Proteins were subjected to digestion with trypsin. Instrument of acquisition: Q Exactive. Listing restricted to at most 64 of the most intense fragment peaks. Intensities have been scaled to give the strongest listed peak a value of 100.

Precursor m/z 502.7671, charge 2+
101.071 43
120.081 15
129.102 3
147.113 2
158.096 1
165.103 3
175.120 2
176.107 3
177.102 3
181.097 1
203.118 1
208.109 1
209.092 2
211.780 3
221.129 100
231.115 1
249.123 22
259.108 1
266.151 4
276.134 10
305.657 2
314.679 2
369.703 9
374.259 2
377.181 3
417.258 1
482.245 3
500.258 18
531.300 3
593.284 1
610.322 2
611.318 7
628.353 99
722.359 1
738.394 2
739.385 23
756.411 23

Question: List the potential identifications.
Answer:
* TFQPNNRK 99%

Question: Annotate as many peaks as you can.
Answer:
* 101.071 = immonium Q
* 120.081 = immonium F
* 129.102 = y1-H2O
* 147.113 = y1
* 221.129 = a2
* 231.115 = b2-H2O
* 249.123 = b2
* 266.151 = y4^2
* 276.134 = internal FQ
* 314.679 = y5^2
* 377.181 = b3
* 417.258 = y3
* 482.245 = internal PNNR
* 531.300 = y4
* 628.353 = y5
* 739.385 = y6-NH3
* 756.411 = y6